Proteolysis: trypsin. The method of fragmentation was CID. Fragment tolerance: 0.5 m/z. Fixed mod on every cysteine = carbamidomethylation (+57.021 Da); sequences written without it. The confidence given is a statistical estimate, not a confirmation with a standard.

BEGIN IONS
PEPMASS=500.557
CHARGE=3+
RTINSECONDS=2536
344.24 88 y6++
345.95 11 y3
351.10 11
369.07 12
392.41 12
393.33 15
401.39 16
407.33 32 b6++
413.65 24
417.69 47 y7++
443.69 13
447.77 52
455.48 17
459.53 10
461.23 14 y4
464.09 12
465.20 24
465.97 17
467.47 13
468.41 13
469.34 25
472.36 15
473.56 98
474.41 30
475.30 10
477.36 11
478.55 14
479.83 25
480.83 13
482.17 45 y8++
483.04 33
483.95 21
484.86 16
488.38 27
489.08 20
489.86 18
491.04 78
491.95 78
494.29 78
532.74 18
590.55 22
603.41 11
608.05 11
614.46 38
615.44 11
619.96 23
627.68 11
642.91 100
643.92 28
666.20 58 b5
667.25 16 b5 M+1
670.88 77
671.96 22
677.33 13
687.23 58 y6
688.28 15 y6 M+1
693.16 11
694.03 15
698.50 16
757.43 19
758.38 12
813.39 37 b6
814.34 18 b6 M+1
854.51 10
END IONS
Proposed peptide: YLCTQFPEDGNR, probability 0.99
Theoretical neutral mass: 1498.6511 Da | Matched intensity: 25% | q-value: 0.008 | Observed mass: 1498.649 Da | Order not fixed by the main ion series: Y1-T4, P7-E8, G10-R12